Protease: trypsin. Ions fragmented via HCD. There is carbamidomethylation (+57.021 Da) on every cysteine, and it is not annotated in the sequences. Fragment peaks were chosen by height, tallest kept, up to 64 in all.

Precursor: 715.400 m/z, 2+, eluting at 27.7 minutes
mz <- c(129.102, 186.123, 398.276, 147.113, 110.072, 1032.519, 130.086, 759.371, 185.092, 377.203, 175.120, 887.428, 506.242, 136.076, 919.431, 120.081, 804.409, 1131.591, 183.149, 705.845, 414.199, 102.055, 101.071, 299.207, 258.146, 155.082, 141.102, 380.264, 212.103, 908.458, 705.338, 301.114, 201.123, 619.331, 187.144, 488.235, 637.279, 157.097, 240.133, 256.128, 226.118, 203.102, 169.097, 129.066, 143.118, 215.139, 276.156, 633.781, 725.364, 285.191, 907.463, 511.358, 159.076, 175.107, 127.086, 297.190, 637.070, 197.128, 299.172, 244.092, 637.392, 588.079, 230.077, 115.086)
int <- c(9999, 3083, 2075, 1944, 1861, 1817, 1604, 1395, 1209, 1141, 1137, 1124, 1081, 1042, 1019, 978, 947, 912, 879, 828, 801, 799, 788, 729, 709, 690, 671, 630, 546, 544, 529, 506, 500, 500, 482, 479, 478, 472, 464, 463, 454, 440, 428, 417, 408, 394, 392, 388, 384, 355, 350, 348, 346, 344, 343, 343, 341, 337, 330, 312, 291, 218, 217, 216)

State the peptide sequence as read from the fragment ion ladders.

For precursor m/z 715.400 and charge 2+: neutral mass 1428.785 Da.

The y-ion series, read from the C-terminus, with a start of 19.018 (water plus a proton):
y1 147.113: +128.095 = K
y2 276.156: +129.043 = E
y3 377.203: +101.047 = T
y4 506.242: +129.039 = E
y5 619.331: +113.089 = L/I
y7 804.409: +185.078 = a gap, perhaps A + N, or G + Q
y8 919.431: +115.022 = D
y9 1032.519: +113.088 = L/I
y10 1131.591: +99.072 = V
The last y ion falls 298.20 short of MH+, which corresponds to a gap, not read here

Start at 1.007 (a proton) and follow the b series from the N-terminus:
b? 299.207: +298.200 = a gap, not read here
b? 398.276: +99.069 = V
b? 511.358: +113.082 = L/I

Combined: <298.200>VLD<185.078>LETEK. These steps give only the mass of each gap. Any L could be I.

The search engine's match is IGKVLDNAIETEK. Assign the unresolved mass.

The gap of 298.200 is IGK, calculated 298.200.
The gap of 185.078 is NA, calculated 185.080.
Total: 1428.782 Da calculated, 1428.785 Da from the precursor.

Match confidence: firm, 99%
Peak assignments: [(102.055, "imm. E"), (129.102, "y(1)-H2O"), (130.086, "y(1)-NH3"), (143.118, "a(2)"), (147.113, "y(1)"), (258.146, "y(2)-H2O"), (276.156, "y(2)"), (285.191, "internal GKV"), (299.172, "internal NAI"), (299.207, "b(3)"), (301.114, "internal DNA"), (377.203, "y(3)"), (380.264, "b(4)-H2O"), (398.276, "b(4)"), (414.199, "internal LDNA"), (488.235, "y(4)-H2O"), (506.242, "y(4)"), (511.358, "b(5)"), (619.331, "y(5)"), (804.409, "y(7)"), (919.431, "y(8)"), (1032.519, "y(9)"), (1131.591, "y(10)")]